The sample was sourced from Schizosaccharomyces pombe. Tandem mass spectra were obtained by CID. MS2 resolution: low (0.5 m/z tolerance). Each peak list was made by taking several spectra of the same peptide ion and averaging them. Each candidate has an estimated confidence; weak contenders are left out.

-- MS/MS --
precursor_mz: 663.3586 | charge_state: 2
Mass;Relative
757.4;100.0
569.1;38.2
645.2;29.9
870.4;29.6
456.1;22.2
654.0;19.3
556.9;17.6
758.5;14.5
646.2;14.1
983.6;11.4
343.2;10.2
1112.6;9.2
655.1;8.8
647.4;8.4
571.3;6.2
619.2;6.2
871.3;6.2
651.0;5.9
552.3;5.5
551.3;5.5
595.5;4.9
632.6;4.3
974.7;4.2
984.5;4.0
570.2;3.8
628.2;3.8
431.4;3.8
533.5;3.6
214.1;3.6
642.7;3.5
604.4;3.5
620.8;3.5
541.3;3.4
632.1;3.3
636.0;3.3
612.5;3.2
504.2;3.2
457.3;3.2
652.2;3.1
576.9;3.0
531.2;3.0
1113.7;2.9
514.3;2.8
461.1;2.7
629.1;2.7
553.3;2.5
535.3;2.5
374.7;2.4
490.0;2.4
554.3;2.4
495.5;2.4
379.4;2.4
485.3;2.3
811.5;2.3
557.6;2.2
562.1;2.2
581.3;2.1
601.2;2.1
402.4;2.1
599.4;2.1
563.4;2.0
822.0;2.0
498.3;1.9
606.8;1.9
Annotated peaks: 343.2 [y3], 456.1 [y4], 457.3 [y4 isotope], 552.3 [y5-17], 553.3 [y5-17 isotope], 569.1 [y5], 570.2 [y5 isotope], 654.0 [precursor-18^2+], 757.4 [b6], 758.5 [b6 isotope], 870.4 [b7], 871.3 [b7 isotope], 983.6 [b8], 984.5 [b8 isotope]
Top candidate: EFVEHDILPVK
How sure: more likely than not